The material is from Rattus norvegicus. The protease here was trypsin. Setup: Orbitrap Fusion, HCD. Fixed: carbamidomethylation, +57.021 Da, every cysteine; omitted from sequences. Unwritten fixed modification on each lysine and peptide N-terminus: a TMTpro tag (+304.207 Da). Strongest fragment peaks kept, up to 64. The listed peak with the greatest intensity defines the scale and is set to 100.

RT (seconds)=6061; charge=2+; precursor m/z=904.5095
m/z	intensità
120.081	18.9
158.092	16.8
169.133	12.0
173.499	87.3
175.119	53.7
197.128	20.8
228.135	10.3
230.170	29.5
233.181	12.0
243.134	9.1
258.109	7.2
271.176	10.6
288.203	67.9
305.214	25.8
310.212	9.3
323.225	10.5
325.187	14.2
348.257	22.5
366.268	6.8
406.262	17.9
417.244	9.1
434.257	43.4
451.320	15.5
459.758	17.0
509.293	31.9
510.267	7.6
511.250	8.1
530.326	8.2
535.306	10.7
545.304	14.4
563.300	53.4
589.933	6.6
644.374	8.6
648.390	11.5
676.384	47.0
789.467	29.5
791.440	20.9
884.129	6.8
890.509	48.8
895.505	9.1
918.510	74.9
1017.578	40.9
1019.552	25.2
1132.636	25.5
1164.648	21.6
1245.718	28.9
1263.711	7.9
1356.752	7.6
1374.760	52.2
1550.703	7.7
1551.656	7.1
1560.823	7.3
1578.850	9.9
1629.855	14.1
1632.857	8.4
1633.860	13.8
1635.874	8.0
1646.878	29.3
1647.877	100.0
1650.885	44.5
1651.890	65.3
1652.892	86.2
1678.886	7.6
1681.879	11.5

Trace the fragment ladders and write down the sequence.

The 2+ precursor at m/z 904.5095 corresponds to a neutral mass of 1807.004 Da.

In the y series, reading runs from the C-terminus and begins at water plus a proton (19.018):
y1 175.119: +156.101 = R
y2 288.203: +113.084 = L/I
y3 417.244: +129.041 = E
y4 545.304: +128.060 = Q
y5 644.374: +99.070 = V
y6 791.440: +147.066 = F
y7 890.509: +99.069 = V
y8 1019.552: +129.043 = E
y9 1132.636: +113.084 = L/I
y10 1245.718: +113.082 = L/I
y11 1374.760: +129.042 = E
What remains between the final y ion and the whole peptide (MH+)? 433.25 = E with the terminal +304.21

b series, read from the N-terminus, starting from a proton (1.007):
b1 434.257: +433.250 = E with the terminal +304.21
b2 563.300: +129.043 = E
b3 676.384: +113.084 = L/I
b4 789.467: +113.083 = L/I
b5 918.510: +129.043 = E
b6 1017.578: +99.068 = V
b7 1164.648: +147.070 = F
b8 1263.711: +99.063 = V

Match = EEIIEVFVQELR, mass (calc.) = 1807.005 Da. The mass differences alone cannot distinguish L from I.

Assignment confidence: 0.99
Assignments:
y1	175.119
y2	288.203
y3	417.244
y4	545.304
y5	644.374
y6	791.440
y7	890.509
y8	1019.552
y9	1132.636
y10	1245.718
y11	1374.760
b1	434.257
b2	563.300
b3	676.384
b4	789.467
b5	918.510
b6	1017.578
b7	1164.648
b8	1263.711
y1-NH3	158.092
y2-NH3	271.176
y11-H2O	1356.752
a1	406.262
a2	535.306
a3	648.390
precursor-H2O^2	895.505
int. VQ	228.135
int. EI	243.134
int. QE	258.109
F immonium	120.081
whole tag	305.214